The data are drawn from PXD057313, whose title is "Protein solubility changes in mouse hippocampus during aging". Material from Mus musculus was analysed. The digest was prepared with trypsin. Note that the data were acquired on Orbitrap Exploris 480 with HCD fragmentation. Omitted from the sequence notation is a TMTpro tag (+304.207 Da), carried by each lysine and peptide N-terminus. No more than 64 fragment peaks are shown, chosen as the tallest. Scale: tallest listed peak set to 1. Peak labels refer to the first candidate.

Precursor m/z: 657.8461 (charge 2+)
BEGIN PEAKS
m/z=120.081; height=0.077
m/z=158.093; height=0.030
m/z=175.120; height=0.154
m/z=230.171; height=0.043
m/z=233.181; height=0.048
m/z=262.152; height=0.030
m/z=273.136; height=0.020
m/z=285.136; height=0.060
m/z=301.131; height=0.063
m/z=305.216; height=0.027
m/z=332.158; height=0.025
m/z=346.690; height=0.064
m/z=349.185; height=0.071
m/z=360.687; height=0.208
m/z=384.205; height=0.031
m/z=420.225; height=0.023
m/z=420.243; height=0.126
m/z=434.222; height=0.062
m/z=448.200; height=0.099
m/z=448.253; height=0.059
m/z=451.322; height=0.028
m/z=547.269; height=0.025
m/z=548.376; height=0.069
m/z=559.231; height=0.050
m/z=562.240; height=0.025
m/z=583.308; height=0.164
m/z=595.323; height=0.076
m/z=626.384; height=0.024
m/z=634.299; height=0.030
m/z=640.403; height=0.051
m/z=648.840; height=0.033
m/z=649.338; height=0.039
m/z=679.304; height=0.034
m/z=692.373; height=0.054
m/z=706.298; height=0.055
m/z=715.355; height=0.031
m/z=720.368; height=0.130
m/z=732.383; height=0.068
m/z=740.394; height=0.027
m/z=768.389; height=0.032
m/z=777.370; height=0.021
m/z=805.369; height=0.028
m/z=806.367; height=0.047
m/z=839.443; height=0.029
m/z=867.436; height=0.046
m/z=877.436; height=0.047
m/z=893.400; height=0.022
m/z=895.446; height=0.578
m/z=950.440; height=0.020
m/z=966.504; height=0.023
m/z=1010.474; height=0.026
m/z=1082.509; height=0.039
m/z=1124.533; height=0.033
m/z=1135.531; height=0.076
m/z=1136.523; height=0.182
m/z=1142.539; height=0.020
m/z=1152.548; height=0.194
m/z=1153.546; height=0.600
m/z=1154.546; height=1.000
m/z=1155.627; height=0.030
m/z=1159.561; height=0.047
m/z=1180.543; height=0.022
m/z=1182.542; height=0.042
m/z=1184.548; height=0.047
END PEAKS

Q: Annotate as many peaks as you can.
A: 175.120: y1 +R; 262.152: y2 +S; 349.185: y3 +S; 448.253: y4 +V; 595.323: y5 +F; 732.383: y6 +H; 895.446: y7 +Y; 420.243: b1 +D; 583.308: b2 +Y; 720.368: b3 +H; 867.436: b4 +F; 434.222: b4 2+; 966.504: b5 +V; 158.093: y1-NH3; 332.158: y3-NH3; 715.355: y6-NH3; 877.436: y7-H2O; 692.373: a3; 839.443: a4; 648.840: precursor-H2O 2+; 384.205: int. HFV; 448.200: int. YHF; 547.269: int. YHFV; 120.081: immonium F; 305.216: cleaved tag; 649.338: precursor-H2O 2+ iso1

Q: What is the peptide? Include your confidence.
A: DYHFVSSR
How sure: confident
Alternatives: none

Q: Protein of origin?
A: Disks large homolog 4 (Dlg4, Q62108), residues 579 to 586.

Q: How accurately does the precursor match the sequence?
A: The calculated value is m/z 657.8417, and the resulting error is +6.7 ppm.